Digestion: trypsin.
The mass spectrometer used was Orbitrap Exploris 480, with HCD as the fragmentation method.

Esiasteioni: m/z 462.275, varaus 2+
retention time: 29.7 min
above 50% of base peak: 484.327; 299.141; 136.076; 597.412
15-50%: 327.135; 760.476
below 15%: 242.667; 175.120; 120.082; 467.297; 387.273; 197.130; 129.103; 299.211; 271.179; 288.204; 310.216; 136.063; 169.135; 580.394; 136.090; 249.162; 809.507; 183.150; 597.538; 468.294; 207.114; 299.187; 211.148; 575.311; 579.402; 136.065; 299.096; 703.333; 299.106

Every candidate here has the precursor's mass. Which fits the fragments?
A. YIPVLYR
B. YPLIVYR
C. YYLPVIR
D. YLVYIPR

Chosen: C (YYLPVIR). The b and y ion matches total 2 for A, 2 for B, 9 for C and 2 for D.

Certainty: almost certain
Assigned peaks: imm Y 136.08, internal-PV-CO 169.14, y(1) 175.12, internal-PV 197.13, y(4) 2+ 242.67, y(2)-NH3 271.18, y(2) 288.20, a(2) 299.14, y(5) 2+ 299.21, internal-LPV 310.22, b(2) 327.14, y(3) 387.27, y(4)-NH3 467.30, y(4) 484.33, y(5) 597.41, y(6) 760.48